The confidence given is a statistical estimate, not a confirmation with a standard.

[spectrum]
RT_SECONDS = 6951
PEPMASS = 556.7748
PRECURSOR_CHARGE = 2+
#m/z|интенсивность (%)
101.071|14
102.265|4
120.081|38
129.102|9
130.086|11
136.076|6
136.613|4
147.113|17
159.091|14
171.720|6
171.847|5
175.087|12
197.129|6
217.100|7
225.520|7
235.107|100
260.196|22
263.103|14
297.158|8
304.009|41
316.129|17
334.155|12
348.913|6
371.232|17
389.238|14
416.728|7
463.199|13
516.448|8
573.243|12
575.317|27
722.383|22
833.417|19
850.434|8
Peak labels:
147.113	y1
260.196	y2
389.238	y3
575.317	y4
722.383	y5
850.434	y6
263.103	b2
129.102	y1-H2O
130.086	y1-NH3
371.232	y3-H2O
833.417	y6-NH3
235.107	a2
316.129	internal WE
334.155	internal FW
463.199	internal FWE
101.071	imm(Q)
120.081	imm(F)
159.091	imm(W)
Sequence: DFQFWELK (0.99)
PTMs: none
Molecular formula: C55H73N11O14
Monoisotopic mass: 1111.5338 Da
Mass error: +1.1 ppm
Matched intensity: 74%
Backbone bonds with an ion: 6 of 7
Protein match: Type VI secretion system amidase effector protein Tae4 (HCBAA847_1536, A0AAI8MNI6)
Position in protein: 233-240
Protein's organism: Helicobacter cinaedi
Precursor neutral mass: 1111.535 Da
Order not fixed by the main ion series: D1-F2

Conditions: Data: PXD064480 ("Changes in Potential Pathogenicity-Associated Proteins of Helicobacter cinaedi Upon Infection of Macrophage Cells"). The sample derives from Helicobacter cinaedi CCUG 18818 = ATCC BAA-847. Experimental condition: strain: ATCC BAA-847. The protease used was trypsin. MS/MS acquired on Q Exactive HF.